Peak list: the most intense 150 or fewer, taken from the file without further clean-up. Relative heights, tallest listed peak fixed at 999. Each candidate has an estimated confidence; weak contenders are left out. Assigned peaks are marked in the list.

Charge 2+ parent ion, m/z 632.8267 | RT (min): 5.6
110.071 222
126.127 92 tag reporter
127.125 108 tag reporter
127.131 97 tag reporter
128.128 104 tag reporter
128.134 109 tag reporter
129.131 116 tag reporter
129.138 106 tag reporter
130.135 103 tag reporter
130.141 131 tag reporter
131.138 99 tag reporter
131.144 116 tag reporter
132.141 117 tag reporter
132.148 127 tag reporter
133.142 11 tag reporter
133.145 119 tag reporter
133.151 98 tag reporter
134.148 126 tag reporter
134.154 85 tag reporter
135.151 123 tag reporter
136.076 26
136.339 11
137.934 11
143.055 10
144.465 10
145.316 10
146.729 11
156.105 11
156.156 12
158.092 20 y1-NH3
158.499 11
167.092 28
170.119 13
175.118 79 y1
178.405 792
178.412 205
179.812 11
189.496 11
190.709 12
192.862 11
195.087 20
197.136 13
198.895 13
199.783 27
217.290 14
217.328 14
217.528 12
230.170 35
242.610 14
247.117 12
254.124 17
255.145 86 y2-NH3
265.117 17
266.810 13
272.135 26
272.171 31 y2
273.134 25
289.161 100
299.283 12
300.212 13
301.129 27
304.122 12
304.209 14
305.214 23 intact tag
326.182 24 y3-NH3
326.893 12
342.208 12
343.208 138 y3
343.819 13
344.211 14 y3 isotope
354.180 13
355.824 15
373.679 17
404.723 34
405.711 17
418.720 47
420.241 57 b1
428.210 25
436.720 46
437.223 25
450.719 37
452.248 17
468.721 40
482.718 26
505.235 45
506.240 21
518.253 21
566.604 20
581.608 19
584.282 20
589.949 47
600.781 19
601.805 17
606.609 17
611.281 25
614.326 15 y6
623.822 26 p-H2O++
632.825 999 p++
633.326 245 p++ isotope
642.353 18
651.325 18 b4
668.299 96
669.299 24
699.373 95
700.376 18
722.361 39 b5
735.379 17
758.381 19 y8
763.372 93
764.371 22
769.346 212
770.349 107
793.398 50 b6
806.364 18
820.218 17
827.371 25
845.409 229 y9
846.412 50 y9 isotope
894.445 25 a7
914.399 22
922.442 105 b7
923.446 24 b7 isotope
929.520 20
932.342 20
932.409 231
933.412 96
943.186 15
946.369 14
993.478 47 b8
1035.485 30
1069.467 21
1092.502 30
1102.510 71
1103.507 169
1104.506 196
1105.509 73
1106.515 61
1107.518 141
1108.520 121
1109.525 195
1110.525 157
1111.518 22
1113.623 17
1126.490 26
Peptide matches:
1) [+304.2071]-DSGSAAEAPR, probability 99%
Elemental formula: C45[13C]7H86N14[15N]2O20
Calculated mass: 1263.6380 Da
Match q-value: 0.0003
Source protein: SR-related and CTD-associated factor 4 (SCAF4, O95104)
Protein's organism: Homo sapiens
Measured neutral mass: 1263.639 Da

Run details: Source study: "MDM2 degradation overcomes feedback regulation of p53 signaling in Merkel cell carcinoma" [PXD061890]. Sample origin: Homo sapiens. The sample was digested using trypsin. Instrument = Orbitrap Fusion Lumos; fragmentation = HCD.